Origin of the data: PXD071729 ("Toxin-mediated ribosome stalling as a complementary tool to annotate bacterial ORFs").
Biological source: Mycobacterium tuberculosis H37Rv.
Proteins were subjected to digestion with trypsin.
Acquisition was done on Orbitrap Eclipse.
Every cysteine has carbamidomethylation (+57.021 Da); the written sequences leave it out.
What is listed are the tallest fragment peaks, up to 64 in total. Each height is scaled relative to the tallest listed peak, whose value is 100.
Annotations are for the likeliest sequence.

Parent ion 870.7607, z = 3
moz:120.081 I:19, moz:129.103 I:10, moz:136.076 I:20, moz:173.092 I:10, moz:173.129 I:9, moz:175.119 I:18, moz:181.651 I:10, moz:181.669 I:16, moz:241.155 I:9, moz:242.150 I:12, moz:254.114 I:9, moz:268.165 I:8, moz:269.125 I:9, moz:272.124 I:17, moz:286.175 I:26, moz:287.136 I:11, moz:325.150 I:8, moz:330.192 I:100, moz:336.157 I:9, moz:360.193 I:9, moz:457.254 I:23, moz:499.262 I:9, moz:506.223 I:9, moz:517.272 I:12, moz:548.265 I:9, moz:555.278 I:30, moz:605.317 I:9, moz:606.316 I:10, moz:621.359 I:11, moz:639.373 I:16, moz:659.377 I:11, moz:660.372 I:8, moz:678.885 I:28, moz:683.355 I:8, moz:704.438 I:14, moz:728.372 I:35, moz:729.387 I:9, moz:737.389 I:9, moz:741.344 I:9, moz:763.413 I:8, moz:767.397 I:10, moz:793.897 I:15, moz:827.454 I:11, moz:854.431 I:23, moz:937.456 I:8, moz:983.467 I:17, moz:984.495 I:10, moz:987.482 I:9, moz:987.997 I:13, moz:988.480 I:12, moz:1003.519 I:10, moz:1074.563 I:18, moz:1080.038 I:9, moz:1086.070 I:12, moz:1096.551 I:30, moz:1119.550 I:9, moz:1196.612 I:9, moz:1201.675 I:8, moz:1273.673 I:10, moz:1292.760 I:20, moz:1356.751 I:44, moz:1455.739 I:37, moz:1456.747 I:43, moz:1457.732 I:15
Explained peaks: 175.119 is y1 +R | 555.278 is y4 +HGW | 741.344 is y6 +AD | 854.431 is y7 +L | 983.467 is y8 +E | 1096.551 is y9 +L | 1455.739 is y12 +PYV | 728.372 is y12 2+ | 793.897 is y13 2+ +M | 987.482 is y17 2+ | 272.124 is b3-H2O | 506.223 is b5-H2O | 268.165 is int. ALT-H2O | 269.125 is int. TNA-H2O | 286.175 is int. ALT | 287.136 is int. TNA | 336.157 is int. TYA | 360.193 is int. PYV | 136.076 is Y immonium | 1456.747 is y12 M+1
Leading candidate: TSTYALTNATMPYVLELADHGWR
Confidence in the match: 90%
Calculated mass: 2609.2584 Da | Protein: Alanine dehydrogenase (ald, P9WQB1) | Residues: 308-330 | Taxon: Mycobacterium tuberculosis